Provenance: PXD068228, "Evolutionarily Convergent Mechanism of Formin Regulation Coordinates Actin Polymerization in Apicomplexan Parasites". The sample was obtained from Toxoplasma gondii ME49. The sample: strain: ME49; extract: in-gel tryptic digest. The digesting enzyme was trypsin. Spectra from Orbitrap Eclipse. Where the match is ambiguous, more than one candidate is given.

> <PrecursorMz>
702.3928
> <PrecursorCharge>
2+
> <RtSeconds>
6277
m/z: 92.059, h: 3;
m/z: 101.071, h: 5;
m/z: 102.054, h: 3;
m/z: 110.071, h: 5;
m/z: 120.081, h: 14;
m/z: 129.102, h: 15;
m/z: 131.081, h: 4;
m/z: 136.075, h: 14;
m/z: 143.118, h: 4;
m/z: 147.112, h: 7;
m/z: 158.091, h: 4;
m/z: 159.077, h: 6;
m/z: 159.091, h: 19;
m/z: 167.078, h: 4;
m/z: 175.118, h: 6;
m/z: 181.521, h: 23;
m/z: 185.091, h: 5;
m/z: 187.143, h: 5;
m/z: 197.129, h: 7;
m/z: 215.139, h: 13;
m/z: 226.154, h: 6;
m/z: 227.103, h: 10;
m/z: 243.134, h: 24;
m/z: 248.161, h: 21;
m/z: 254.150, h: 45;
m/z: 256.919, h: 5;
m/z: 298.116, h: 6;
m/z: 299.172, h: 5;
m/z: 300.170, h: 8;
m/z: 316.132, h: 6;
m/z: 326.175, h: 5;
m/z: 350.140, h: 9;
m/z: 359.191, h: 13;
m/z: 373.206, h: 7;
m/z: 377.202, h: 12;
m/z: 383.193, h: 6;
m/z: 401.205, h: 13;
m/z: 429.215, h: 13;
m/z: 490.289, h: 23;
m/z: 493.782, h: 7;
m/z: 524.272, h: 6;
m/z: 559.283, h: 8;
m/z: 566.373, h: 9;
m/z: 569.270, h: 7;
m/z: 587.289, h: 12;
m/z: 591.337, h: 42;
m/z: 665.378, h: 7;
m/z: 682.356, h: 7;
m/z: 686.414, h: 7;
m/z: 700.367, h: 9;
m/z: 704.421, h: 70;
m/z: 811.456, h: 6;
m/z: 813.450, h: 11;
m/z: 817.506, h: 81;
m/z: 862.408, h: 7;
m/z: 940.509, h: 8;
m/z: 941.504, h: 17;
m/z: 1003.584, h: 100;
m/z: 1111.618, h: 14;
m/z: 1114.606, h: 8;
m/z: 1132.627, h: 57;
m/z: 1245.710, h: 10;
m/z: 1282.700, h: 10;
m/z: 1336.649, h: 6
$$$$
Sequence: GTLEWLLTLETK
Chance of being right: 0.99
Next best: none in contention
Theoretical neutral mass: 1402.7708 Da
Error: +0.2 ppm
Share of listed intensity explained: 76%
Cleavages seen: 10 of 11
Source protein: Lanthionine synthetase C family protein (TGME49_213730, S8FC38)
Protein positions: 267-278
Protein's organism: Toxoplasma gondii
Residues whose order the peaks leave open: G1-T2
Matched peaks:
102.054  immonium E
129.102  y1-H2O+
131.081  a2+
147.112  y1+
159.077  b2+
159.091  immonium W
187.143  internal TL-CO
197.129  internal TL-H2O
215.139  internal TL
243.134  internal LE
248.161  y2+
254.150  b3-H2O+
298.116  internal EW-H2O
300.170  internal WL
316.132  internal EW
359.191  y3-H2O+
373.206  a4+
377.202  y3+
383.193  b4-H2O+
401.205  b4+
429.215  internal LEW
490.289  y4+
493.782  y8-NH3++
569.270  b5-H2O+
587.289  b5+
591.337  y5+
665.378  y11-NH3++
682.356  b6-H2O+
686.414  y6-H2O+
700.367  b6+
704.421  y6+
813.450  b7+
817.506  y7+
1003.584  y8+
1114.606  y9-H2O+
1132.627  y9+
1245.710  y10+